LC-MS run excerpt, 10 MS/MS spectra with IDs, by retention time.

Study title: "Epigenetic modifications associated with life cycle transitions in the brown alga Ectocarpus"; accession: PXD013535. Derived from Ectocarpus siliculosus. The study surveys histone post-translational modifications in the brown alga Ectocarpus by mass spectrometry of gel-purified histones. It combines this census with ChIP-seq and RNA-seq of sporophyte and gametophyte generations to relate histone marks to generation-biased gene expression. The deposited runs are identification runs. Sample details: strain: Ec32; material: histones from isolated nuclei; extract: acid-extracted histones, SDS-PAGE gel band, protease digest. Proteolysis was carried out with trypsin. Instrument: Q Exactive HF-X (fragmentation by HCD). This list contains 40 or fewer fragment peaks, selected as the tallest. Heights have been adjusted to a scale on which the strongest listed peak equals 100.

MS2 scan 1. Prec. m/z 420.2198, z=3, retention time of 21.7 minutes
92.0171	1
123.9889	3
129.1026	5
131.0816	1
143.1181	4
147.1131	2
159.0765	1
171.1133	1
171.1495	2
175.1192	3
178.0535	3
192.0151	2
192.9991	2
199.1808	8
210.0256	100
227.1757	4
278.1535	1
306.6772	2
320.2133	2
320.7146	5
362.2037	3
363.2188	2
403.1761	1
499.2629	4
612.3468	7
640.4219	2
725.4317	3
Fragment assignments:
147.1131	y1 +K
278.1535	y2 +M
171.1133	b2 +AV
129.1026	y1-H2O
143.1181	a2
Best match: AVVKQENPDMK
P(correct): 90%
Modifications: none; Cleavages seen: 3 of 10; Taxon: Ectocarpus siliculosus

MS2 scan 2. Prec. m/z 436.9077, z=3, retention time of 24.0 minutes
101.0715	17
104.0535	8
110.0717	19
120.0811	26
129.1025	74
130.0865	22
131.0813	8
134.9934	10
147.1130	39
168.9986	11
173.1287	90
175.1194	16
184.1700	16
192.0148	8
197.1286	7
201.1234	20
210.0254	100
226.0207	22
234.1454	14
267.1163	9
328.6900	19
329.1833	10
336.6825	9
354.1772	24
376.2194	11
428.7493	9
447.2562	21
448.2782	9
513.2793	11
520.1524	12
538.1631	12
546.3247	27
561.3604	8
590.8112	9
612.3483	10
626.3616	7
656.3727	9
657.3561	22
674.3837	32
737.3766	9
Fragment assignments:
147.1130	y1 +K
234.1454	y2 +S
448.2782	y4 +TL
561.3604	y5 +I
590.8112	y10++
129.1025	y1-H2O
130.0865	y1-NH3
513.2793	y9-H2O++
104.0535	M immonium
110.0717	H immonium
Best match: KHVDHMITLSK
P(correct): 99%
Modifications: none; Cleavages seen: 5 of 10; Taxon: Ectocarpus siliculosus

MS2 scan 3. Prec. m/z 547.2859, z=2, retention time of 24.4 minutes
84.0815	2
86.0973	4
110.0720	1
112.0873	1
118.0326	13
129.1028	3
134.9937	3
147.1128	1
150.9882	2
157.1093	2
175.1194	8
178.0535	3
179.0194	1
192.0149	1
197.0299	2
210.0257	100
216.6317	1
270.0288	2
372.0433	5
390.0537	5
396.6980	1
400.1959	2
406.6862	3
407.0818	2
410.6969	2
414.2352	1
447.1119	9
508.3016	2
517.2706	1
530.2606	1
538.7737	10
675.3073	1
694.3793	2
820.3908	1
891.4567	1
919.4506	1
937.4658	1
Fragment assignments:
175.1194	y1 +R
508.3016	y4 +PHV
694.3793	y5 +W
937.4658	y7 +NE
400.1959	b3 +RNE
820.3908	b6 +WPH
410.6969	b6++
919.4506	b7 +V
157.1093	y1-H2O
891.4567	a7
538.7737	p-NH3++
110.0720	H immonium
112.0873	R-NH3 immonium
Best match: RNEWPHVR
P(correct): 99%
Modifications: none; Cleavages seen: 5 of 7; Taxon: Ectocarpus siliculosus

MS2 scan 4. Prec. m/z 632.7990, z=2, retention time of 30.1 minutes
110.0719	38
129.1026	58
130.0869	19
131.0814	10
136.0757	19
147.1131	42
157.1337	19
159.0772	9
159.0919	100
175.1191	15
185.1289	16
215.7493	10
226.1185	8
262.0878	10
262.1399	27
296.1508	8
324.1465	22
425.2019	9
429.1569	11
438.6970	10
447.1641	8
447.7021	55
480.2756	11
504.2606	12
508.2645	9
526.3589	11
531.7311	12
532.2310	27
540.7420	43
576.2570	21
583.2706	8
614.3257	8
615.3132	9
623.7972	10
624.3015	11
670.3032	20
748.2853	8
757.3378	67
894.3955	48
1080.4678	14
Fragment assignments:
147.1131	y1 +K
262.1399	y2 +D
425.2019	y3 +Y
583.2706	y5 +GT
670.3032	y6 +S
757.3378	y7 +S
894.3955	y8 +H
447.7021	y8++
1080.4678	y9 +W
540.7420	y9++
576.2570	y10++ +A
185.1289	b2 +LA
508.2645	b4 +WH
129.1026	y1-H2O
130.0869	y1-NH3
438.6970	y8-H2O++
531.7311	y9-H2O++
532.2310	y9-NH3++
157.1337	a2
480.2756	a4
623.7972	p-H2O++
131.0814	GT-CO internal
159.0772	GT internal
296.1508	WH-CO internal
324.1465	WH internal
110.0719	H immonium
136.0757	Y immonium
159.0919	W immonium
624.3015	p-H2O++ 13C
Best match: LAWHSSGTYDK
P(correct): 99%
Modifications: none; Cleavages seen: 9 of 10; Taxon: Ectocarpus siliculosus

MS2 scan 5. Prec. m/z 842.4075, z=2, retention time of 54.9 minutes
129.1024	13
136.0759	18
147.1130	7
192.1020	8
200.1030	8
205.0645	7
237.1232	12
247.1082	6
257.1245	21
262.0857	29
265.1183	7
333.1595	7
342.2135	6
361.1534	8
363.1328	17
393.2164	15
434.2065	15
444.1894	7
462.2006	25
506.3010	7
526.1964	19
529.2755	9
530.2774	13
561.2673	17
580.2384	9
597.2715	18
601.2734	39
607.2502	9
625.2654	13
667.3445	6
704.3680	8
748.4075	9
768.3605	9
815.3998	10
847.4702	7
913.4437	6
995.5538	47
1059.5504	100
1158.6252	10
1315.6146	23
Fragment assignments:
147.1130	y1 +K
393.2164	y3 +M[Oxidation]V
506.3010	y4 +I
748.4075	y6 +NQ
847.4702	y7 +V
1059.5504	y9 +PD
530.2774	y9++
1158.6252	y10 +V
265.1183	b2 +YT
526.1964	b5 +GGM[Oxidation]
625.2654	b6 +V
129.1024	y1-H2O
995.5538	y9-CH4SO
247.1082	b2-H2O
361.1534	b4-H2O
462.2006	b5-CH4SO
561.2673	b6-CH4SO
607.2502	b6-H2O
237.1232	a2
597.2715	a6
205.0645	GM[Oxidation] internal
262.0857	GGM[Oxidation] internal
363.1328	TGGM[Oxidation] internal
667.3445	PDVNQI internal
136.0759	Y immonium
Best match: YTGGM[Oxidation]VPDVNQIM[Oxidation]VK
P(correct): 99%
Modifications: oxidation on M5 and oxidation on M13; Cleavages seen: 8 of 14; Taxon: Ectocarpus siliculosus

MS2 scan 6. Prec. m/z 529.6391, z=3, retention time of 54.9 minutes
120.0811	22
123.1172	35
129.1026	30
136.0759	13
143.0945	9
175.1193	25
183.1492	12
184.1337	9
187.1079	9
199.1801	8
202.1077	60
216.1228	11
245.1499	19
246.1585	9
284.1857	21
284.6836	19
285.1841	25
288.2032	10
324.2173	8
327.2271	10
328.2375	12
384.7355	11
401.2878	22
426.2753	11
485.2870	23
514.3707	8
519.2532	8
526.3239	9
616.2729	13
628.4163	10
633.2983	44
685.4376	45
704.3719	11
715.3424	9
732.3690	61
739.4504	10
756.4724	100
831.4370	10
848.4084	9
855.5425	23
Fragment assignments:
175.1193	y1 +R
288.2032	y2 +I
401.2878	y3 +I
514.3707	y4 +I
628.4163	y5 +N
685.4376	y6 +G
756.4724	y7 +A
855.5425	y8 +V
519.2532	b5
633.2983	b6 +N
732.3690	b7 +V
831.4370	b8 +V
739.4504	y7-NH3
616.2729	b6-NH3
715.3424	b7-NH3
704.3719	a7
120.0811	F immonium
Best match: KFGGENVVAGNIIIR
P(correct): 99%
Modifications: none; Cleavages seen: 10 of 14; Taxon: Ectocarpus siliculosus

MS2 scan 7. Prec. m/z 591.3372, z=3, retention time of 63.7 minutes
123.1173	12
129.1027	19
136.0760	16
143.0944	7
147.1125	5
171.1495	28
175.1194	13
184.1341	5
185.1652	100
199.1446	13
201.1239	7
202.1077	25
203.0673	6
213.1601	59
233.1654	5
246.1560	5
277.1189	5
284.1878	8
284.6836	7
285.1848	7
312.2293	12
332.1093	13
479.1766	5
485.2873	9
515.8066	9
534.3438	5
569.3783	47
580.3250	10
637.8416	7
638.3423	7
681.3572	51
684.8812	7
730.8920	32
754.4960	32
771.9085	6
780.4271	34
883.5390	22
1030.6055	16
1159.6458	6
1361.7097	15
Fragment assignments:
175.1194	y1 +R
246.1560	y2 +A
569.3783	y5 +PLL
754.4960	y7 +GK
883.5390	y8 +E
1030.6055	y9 +F
515.8066	y9++
1159.6458	y10 +E
580.3250	y10++
637.8416	y11++ +D
1361.7097	y12 +S
681.3572	y12++
730.8920	y13++ +V
780.4271	y14++ +V
213.1601	b2 +VI
312.2293	b3 +V
771.9085	y14-NH3++
185.1652	a2
171.1495	VV-CO internal
199.1446	VV internal
203.0673	SD internal
277.1189	EF internal
332.1093	SDE internal
479.1766	SDEF internal
638.3423	y11++ 13C
Best match: VIVVSDEFEGKPLLAR
P(correct): 99%
Modifications: none; Cleavages seen: 11 of 15; Taxon: Ectocarpus siliculosus

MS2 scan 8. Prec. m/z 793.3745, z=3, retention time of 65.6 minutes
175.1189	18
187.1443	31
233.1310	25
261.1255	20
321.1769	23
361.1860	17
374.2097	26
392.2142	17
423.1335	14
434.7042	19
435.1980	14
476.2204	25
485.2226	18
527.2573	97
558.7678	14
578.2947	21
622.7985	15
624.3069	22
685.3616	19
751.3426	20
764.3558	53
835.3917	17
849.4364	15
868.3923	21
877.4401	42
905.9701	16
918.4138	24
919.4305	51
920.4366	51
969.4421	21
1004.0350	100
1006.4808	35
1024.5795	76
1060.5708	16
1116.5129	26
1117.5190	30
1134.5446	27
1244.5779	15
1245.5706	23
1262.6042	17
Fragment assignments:
321.1769	y3 +SSK
392.2142	y4 +A
578.2947	y5 +W
764.3558	y7 +GE
877.4401	y8 +L
1006.4808	y9 +E
1134.5446	y10 +Q
1262.6042	y11 +Q
527.2573	b5
624.3069	b6 +P
361.1860	b7++ +P
868.3923	b8 +M[Oxidation]
434.7042	b8++
969.4421	b9 +T
485.2226	b9++
1116.5129	b10 +F
558.7678	b10++
1244.5779	b11 +Q
622.7985	b11++
751.3426	b13++ +QE
374.2097	y4-H2O
1117.5190	y10-NH3
1245.5706	y11-NH3
476.2204	b9-H2O++
Best match: RPGTDPPM[Oxidation]TFQQELGEWASSK
P(correct): 99%
Modifications: oxidation on M8; Cleavages seen: 13 of 20; Taxon: Ectocarpus siliculosus

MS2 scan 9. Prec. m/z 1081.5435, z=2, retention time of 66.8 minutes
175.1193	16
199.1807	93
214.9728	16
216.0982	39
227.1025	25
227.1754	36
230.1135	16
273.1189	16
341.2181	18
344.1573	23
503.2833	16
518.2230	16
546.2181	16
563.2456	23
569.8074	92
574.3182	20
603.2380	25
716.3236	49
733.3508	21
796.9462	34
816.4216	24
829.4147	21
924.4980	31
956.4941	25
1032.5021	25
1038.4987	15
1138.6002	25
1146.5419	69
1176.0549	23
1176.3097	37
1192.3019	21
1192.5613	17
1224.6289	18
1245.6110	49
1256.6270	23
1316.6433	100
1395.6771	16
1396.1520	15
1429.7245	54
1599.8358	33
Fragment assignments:
503.2833	y4
574.3182	y5 +A
816.4216	y8 +GNA
1032.5021	y10 +SE
1146.5419	y11 +N
1245.6110	y12 +V
1316.6433	y13 +A
1429.7245	y14 +I
1599.8358	y16 +GL
563.2456	b5
733.3508	b7 +GL
546.2181	b5-NH3
603.2380	b6-NH3
716.3236	b7-NH3
829.4147	b8-NH3
199.1807	LI-CO internal
227.1754	LI internal
Best match: GLDNYGLIAVNSEGNAAQVEK
P(correct): 90%
Modifications: none; Cleavages seen: 9 of 20; Taxon: Ectocarpus siliculosus

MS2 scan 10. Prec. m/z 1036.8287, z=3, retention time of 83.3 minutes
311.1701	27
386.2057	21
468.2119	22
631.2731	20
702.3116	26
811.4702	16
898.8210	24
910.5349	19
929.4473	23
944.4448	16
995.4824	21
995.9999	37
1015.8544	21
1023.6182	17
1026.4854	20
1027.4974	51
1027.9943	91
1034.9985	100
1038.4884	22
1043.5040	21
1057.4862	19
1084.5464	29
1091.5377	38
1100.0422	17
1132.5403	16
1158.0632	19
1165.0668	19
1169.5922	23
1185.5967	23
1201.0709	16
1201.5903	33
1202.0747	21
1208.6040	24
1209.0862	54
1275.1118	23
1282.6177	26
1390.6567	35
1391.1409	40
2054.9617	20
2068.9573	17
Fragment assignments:
702.3116	y6
929.4473	y8 +QV
1057.4862	y9 +Q
1185.5967	y10 +K
2068.9573	y18
1034.9985	y18++
1091.5377	y19++ +L
1165.0668	y20++ +F
1208.6040	y21++ +S
1390.6567	y24++ +GC[Carbamidomethyl]F
386.2057	b4
1026.4854	b18++
311.1701	b3-H2O
Best match: VTQGC[Carbamidomethyl]FSFLPDLSDDQIKQQVSYAM[Oxidation]SK
P(correct): 90%
Modifications: carbamidomethylation on C5 and oxidation on M25; Cleavages seen: 10 of 26; Taxon: Ectocarpus siliculosus